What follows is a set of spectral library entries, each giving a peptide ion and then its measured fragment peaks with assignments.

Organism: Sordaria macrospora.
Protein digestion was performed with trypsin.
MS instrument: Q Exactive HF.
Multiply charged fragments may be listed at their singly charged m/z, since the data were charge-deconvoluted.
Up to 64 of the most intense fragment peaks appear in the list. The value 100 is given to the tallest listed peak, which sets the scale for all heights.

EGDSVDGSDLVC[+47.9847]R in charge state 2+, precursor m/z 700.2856
102.055 2 a1
116.071 2
120.081 6
129.103 2
136.076 1
141.103 3
147.114 2
158.093 2 y1-NH3
159.113 3 SV-CO internal
169.061 7 b2-H2O
169.097 2 SV-H2O internal
175.072 4 DS-CO internal
175.119 82 y1
185.056 3 DS-H2O internal
187.071 2 b2
187.108 3 SV internal
203.067 4 DS internal
242.077 2 GDS-H2O internal
244.141 5
256.093 2
260.087 2 GDS internal
281.112 2
284.089 15 b3-H2O
284.124 2
302.099 6 b3
313.152 2
325.115 3
326.113 100 y2
335.098 4
341.146 2
343.126 7
343.208 3
353.109 17
356.145 3
371.120 23 b4-H2O
374.151 2
389.131 5 b4
406.169 4
424.183 13
425.182 34 y3
435.167 2
442.194 7
443.183 3
452.179 8
460.203 4 a5
470.189 6 b5-H2O
488.199 3 b5
538.267 13 y4
585.216 1 b6-H2O
635.281 2 y5-H2O
653.294 7 y5
658.323 2
722.309 2 y6-H2O
740.322 4 y6
779.335 4 y7-H2O
797.347 8 y7
800.391 3
830.400 3
876.345 2
894.363 4 y8-H2O
912.375 5 y8
913.345 2
1011.439 2 y9
1398.710 8
ID confidence: strong, 90%

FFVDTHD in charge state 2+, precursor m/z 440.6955
70.066 10
72.082 8 V immonium
74.061 2 T immonium
84.045 2
84.082 3
86.097 26
102.056 3
110.072 11 H immonium
117.103 2
120.081 100 F immonium
129.103 5
130.087 2
136.076 17
143.118 1
147.113 3
156.077 1
169.134 7
173.129 4
175.120 11
177.103 5
183.150 2
185.165 1
195.089 2
197.129 13
199.181 1
201.123 2
205.098 3
213.160 1
219.150 2
229.119 1
233.165 2
239.114 7 TH internal
243.080 2
245.186 3
253.093 2 y2-H2O
260.107 2
260.197 2
262.151 2
267.150 32 a2
271.104 20 y2
295.145 5 b2
301.129 1
310.214 7
342.113 2
354.142 3 y3-H2O
372.152 13 y3
375.199 2
402.246 1
407.203 1
425.216 3
453.209 2 VDTH internal
472.346 2
487.179 8 y4
538.260 2
549.315 2
568.237 2 y5-H2O
569.403 12
586.248 12 y5
653.288 1
732.467 2
733.315 4 y6
760.410 2
782.394 14
ID confidence: very strong, 99%

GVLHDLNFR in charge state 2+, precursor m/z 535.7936
86.097 56 L/I immonium
88.040 2 D immonium
110.072 31 H immonium
112.076 4
120.081 5 F immonium
129.103 22 a2
133.061 5
136.076 1
147.113 4
157.097 11 b2
158.092 3 y1-NH3
166.062 5
169.134 3
175.119 12 y1
183.113 5
185.165 5 VL-CO internal
189.087 1
197.129 10
211.108 3
213.160 3 VL internal
215.139 7
223.156 5 LH-CO internal
228.134 3 LN internal
234.125 4
243.134 3
246.155 4
251.150 10 LH internal
253.094 6 HD internal
284.170 3
296.197 4
299.063 6
322.186 1 y2
341.193 4
359.240 4
366.178 4 LHD internal
379.245 3
415.039 1
419.207 1 y3-NH3
436.230 4 y3
440.224 3 b8-NH3++
448.738 2 b8++
454.276 4
458.309 3
549.316 21 y4
573.336 7
582.332 3
664.344 45 y5
688.366 8
725.450 3
729.402 9
731.372 3
755.375 4
784.373 2 y6-NH3
801.402 100 y6
808.487 3
828.477 7
844.452 8
854.444 5
914.484 15 y7
914.493 7
939.504 6
958.502 5
969.460 3
1070.577 16 precursor
ID confidence: very strong, 99%

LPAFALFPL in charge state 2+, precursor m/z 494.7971
70.066 57 P immonium
72.082 5
73.029 2
74.061 2
84.045 3
84.082 2
86.097 35 L/I immonium
87.045 3
89.061 7
101.072 4
102.056 4
111.044 2
120.081 19 F immonium
129.103 3
133.086 7
147.113 3
155.070 3
155.082 2
157.134 2 AL-CO internal
169.098 7 PA internal
173.095 5
173.129 31
175.119 4
183.150 4 a2
185.129 4 AL internal
186.125 3
201.090 5
201.124 6
211.145 3 b2
213.088 2
215.128 6
217.107 2
228.135 2
229.155 100 y2
257.101 3
259.076 6
260.158 4
261.133 3
272.174 5
282.183 4 b3
287.176 2
288.172 2
316.166 14 PAF internal
332.195 11
359.212 4
384.230 2
385.260 3
387.203 21 PAFA internal
389.181 2
429.253 3 b4
445.278 4
456.247 5
472.292 7 a5
475.176 4
478.063 3
498.343 4
500.288 24 b5
585.377 7 a6
602.337 5
613.373 9 b6
619.363 5
626.405 3
647.359 10 PAFALF internal
787.475 7
ID confidence: very strong, 98%